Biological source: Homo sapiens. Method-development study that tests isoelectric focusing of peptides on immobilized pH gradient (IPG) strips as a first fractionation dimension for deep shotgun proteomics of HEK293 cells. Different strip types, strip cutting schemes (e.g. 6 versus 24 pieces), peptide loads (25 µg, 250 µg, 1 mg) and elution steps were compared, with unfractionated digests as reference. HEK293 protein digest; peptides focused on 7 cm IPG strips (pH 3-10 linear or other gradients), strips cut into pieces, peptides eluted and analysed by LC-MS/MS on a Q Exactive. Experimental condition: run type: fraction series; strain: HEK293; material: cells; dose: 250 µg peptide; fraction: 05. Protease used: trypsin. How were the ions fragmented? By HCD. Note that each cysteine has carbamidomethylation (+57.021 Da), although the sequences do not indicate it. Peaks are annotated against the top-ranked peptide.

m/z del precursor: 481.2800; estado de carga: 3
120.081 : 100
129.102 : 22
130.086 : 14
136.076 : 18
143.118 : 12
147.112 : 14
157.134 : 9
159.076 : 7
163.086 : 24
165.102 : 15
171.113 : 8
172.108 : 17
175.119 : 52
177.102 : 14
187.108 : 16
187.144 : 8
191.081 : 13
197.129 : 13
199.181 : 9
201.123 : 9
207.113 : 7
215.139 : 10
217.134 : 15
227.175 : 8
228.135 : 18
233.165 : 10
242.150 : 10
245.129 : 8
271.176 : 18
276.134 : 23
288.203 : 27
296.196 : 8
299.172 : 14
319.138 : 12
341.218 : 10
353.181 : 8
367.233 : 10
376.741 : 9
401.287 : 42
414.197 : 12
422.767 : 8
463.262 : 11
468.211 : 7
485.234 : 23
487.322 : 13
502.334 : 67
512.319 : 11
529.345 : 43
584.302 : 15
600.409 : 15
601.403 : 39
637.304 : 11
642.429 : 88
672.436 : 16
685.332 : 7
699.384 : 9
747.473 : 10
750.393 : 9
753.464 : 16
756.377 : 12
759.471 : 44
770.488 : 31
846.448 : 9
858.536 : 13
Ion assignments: y1 +R 175.119, y2 +L 288.203, y3 +L 401.287, y4 +T 502.334, y5 +V 601.403, y6 +A 672.436, y7 +S 759.471, y8 +V 858.536, b4 414.197, b5 +A 485.234, b6 +V 584.302, y2-NH3 271.176, b5-NH3 468.211, a2 159.076, internal-VQA 299.172
Peptide call: ADVQAVVSAVTLLR (confident)
PTMs: none
Chemical formula: C63H112N18O20
Theoretical neutral mass: 1440.8300 Da
Precursor mass error: -8.2 ppm
Intensity explained: 33%
Bond coverage: 10 of 13
Measured neutral mass: 1440.818 Da
Residues whose order the peaks leave open: A1-Q4